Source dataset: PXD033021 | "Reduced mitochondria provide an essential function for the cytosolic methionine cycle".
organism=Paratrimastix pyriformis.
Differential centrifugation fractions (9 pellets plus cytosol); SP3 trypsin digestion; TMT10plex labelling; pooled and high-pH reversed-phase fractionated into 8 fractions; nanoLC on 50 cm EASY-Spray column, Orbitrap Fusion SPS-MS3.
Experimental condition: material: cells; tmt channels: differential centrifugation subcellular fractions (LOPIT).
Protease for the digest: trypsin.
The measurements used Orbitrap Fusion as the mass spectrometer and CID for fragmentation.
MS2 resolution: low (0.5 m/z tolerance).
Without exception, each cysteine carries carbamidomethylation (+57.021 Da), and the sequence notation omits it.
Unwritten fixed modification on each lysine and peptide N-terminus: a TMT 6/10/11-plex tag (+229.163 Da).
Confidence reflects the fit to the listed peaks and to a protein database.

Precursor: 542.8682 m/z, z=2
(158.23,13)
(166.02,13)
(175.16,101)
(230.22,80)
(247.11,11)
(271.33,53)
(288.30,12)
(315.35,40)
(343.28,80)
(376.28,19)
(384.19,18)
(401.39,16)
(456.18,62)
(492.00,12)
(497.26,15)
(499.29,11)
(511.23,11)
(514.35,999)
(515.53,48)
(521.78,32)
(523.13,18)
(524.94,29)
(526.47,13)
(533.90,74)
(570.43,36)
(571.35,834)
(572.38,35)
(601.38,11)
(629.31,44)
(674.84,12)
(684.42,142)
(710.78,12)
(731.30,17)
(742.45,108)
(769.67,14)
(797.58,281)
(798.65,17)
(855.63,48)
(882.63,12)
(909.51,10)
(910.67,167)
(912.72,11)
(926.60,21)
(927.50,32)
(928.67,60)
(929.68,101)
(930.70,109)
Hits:
1. LLDLLLR | toss-up
2. LLDLILR | toss-up
I/L variants: identical fragment masses.
Neutral mass: 1083.722 Da
Peak assignments (first sequence): 175.16 is y_1 | 343.28 is b_1 | 456.18 is b_2 | 514.35 is y_4 | 515.53 is y_4 isotope | 533.90 is prec-H2O++ | 571.35 is b_3 | 572.38 is b_3 isotope | 629.31 is y_5 | 684.42 is b_4 | 742.45 is y_6 | 797.58 is b_5 | 798.65 is b_5 isotope | 910.67 is b_6